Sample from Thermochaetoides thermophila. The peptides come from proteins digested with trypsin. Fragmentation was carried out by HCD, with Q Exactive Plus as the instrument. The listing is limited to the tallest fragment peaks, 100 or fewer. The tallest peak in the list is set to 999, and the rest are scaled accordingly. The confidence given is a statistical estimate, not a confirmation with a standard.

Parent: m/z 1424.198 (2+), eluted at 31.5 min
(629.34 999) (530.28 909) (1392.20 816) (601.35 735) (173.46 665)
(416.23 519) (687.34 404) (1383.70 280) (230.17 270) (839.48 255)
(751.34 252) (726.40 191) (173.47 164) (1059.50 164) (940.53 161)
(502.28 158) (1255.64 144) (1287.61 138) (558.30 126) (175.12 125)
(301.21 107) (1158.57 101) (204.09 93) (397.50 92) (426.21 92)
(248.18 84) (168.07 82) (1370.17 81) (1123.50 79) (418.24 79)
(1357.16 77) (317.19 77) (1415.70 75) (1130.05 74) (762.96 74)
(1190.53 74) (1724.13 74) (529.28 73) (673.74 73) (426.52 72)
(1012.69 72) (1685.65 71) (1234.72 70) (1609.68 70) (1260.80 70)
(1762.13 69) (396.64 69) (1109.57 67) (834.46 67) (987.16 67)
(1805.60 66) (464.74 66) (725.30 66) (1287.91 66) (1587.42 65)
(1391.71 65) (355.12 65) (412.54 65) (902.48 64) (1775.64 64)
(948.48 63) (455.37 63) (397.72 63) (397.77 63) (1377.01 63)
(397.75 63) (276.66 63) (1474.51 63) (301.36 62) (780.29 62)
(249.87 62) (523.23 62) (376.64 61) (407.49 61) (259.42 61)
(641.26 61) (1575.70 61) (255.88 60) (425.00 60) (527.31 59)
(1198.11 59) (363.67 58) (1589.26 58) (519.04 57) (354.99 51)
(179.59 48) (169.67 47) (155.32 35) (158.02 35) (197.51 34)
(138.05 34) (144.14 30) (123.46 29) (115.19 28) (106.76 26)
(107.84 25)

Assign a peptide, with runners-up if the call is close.
  [TMT6plex]-ADNVPITWEQIEVSGLDEGM[Oxidation]TAAR, 0.99

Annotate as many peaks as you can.
y1 175.12, cleaved tag 230.17, b1 301.21, y3 317.19, b2 416.23, y4 418.24, a3 502.28, b3 530.28, y6-CH4SO 558.30, a4 601.35, b4 629.34, y7-CH4SO 687.34, b5 726.40, y7 751.34, b6 839.48, b7 940.53, y11-CH4SO 1059.50, y11 1123.50, y12-CH4SO 1158.57, b9 1255.64, y13-CH4SO 1287.61, b10 1383.70, parent-CH4SO 2+ 1392.20, parent-NH3 2+ 1415.70

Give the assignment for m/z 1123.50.
m/z: 1123.50 | Ion: y11 | Description: the last 11 residues (SGLDEGMTAAR), charge 1+

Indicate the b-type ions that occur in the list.
b1, b2, b3, b4, b5, b6, b7, b9 and b10.

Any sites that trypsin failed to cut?
The peptide contains none.

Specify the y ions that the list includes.
y1, y3, y4, y7 and y11.